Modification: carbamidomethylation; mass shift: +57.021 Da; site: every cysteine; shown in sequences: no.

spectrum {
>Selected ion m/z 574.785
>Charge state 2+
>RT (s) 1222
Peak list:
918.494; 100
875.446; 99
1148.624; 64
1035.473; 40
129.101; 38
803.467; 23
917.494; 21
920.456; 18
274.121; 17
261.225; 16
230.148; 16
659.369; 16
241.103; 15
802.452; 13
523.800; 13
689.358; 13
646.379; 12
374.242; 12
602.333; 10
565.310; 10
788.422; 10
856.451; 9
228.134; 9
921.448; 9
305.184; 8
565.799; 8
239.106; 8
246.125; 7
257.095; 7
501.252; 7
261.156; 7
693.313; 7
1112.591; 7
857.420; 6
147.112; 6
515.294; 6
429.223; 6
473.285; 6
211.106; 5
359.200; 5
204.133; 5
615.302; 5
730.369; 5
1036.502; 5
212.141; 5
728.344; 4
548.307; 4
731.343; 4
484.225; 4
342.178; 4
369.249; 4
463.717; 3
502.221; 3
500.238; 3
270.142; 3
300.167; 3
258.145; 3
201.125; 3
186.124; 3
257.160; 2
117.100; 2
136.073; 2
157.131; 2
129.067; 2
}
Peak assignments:
- y1, 147.112
- y2, 261.156
- y3, 374.242
- y6, 659.369
- y7, 788.422
- y8, 875.446
- y9, 1035.473
- b2, 274.121
- y1-H2O, 129.101
- y8-H2O, 857.420
- y8-H2O^2, 429.223
- a2, 246.125
Possible peptides:
1. LCSEGEVINK, 0.99
Molecular formula: C47H81N13O18S
Intensity explained: 33%
Backbone bonds with an ion: 7 of 9
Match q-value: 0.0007
Source protein: RE58433p (Creld, Q9VPJ0)
Protein positions: 81-90
Neutral mass: 1147.555 Da
Residues the ladder does not order: G5-V7

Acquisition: The biological material was derived from Drosophila melanogaster. Sample conditions: strain: S2 cells; material: nuclear extract; extract: immunoprecipitation eluate. Digestion of the proteins employed trypsin. Instrument for these spectra: Orbitrap Fusion Lumos.